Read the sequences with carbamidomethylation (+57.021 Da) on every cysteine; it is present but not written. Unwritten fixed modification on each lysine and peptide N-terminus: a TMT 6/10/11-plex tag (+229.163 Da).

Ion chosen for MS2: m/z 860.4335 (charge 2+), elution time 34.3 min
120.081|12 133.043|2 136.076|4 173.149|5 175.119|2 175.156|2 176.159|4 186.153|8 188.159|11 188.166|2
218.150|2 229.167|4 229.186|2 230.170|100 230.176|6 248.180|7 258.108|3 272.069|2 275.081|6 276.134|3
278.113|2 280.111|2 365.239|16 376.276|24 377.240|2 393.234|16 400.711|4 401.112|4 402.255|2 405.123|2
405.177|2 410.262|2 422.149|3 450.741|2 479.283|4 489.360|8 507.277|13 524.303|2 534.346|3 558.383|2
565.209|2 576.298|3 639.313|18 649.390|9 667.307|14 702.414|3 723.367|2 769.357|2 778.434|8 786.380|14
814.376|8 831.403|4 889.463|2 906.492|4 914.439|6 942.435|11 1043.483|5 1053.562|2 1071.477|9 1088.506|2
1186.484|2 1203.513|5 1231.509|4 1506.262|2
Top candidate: YNCFQECLK, 0.99
PTMs: only the fixed ones | Molecular formula: C70[13C]8H120N16[15N]2O21S2 | Error: -0.1 ppm | Backbone bonds with an ion: 8 of 8 | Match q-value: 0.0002 | Species: Rattus norvegicus | Measured neutral mass: 1718.852 Da
Ions assigned:
y1	376.276
y2	489.360
y3	649.390
y4	778.434
y5	906.492
y6	1053.562
b1	393.234
b2	507.277
b3	667.307
b4	814.376
b5	942.435
b6	1071.477
b7	1231.509
y5-NH3	889.463
a1	365.239
a2	479.283
a3	639.313
a4	786.380
a5	914.439
a6	1043.483
a7	1203.513
internal QE	258.108
internal NC	275.081
internal FQ	276.134
internal FQE	405.177
internal NCF	422.149
internal CFQE	565.209
F immonium	120.081
C(cam) immonium	133.043
Y immonium	136.076
tag ion	230.170

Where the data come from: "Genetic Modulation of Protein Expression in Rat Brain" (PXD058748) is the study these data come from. Organism: Rattus norvegicus. Experimental condition: material: whole brain. The proteins underwent trypsin digestion. Fragment spectra were generated by HCD and measured on Orbitrap Fusion.